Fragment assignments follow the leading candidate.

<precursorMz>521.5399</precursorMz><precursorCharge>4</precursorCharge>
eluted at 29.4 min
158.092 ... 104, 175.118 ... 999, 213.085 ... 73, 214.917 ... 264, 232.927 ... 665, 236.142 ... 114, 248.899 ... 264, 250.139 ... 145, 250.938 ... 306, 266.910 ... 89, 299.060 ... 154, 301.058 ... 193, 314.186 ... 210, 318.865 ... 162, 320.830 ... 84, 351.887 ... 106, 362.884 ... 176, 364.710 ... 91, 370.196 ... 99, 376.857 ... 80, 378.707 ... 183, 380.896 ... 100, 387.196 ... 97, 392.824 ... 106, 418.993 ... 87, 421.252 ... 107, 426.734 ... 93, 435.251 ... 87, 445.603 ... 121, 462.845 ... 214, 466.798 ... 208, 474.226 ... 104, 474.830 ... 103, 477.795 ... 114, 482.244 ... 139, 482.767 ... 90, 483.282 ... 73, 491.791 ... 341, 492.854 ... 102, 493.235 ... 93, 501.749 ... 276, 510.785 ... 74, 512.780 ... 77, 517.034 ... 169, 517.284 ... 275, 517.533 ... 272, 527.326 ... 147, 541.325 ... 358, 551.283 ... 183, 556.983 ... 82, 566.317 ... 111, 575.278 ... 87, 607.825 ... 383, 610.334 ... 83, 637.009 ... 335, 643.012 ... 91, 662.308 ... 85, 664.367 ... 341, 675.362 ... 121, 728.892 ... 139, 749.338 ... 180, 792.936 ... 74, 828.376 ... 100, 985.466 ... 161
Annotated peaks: 175.12 is y1, 387.20 is y3, 474.23 is y4, 575.28 is y5, 662.31 is y6, 749.34 is y7, 501.75 is y9^2, 551.28 is y10^2, 607.83 is y11^2, 664.37 is y12^2, 728.89 is y13^2, 792.94 is y14^2, 643.01 is y17^3, 250.14 is b4^2, 314.19 is b5^2, 378.71 is b6^2, 435.25 is b7^2, 491.79 is b8^2, 541.33 is b9^2, 445.60 is b11^3, 566.32 is b15^3, 637.01 is b17^3, 158.09 is y1-NH3, 985.47 is y9-NH3, 493.24 is y9-NH3^2, 482.24 is b4-NH3, 610.33 is b5-NH3, 370.20 is b6-NH3^2, 426.73 is b7-NH3^2, 483.28 is b8-NH3^2, 517.03 is precursor-H2O^4, 517.28 is precursor-NH3^4, 213.09 is internal-PD, 517.53 is precursor-NH3^4 isotope
Ranking:
#1 RRGEKELLVPRSSTSPDR [0.99]
Elemental formula: C86H151N31O29; Neutral mass: 2082.130 Da; Residues whose order the peaks leave open: R2-E4, P10-R11, P16-D17

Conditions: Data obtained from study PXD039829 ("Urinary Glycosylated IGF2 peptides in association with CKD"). Species: Homo sapiens. There was no protease digestion in this experiment.